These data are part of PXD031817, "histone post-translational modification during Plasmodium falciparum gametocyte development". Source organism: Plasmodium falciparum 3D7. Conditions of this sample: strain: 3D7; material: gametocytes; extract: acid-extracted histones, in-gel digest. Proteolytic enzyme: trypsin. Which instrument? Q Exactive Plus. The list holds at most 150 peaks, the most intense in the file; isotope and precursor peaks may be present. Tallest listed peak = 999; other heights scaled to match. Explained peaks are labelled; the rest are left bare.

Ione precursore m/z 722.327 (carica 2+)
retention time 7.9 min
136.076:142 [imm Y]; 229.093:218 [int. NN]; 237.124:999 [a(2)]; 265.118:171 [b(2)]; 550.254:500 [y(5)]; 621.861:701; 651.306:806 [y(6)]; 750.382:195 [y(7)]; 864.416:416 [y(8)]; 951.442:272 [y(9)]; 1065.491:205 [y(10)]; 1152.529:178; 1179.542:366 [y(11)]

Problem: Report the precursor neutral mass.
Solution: In daltons, 1442.639, from (m/z − 1.00728) × 2.

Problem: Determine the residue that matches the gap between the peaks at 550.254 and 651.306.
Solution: The gap is 101.052, which matches threonine (T), residue mass 101.048.

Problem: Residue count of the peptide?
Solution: Residues: 13.

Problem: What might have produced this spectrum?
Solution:
  TYNNSNVTSSSNR 99%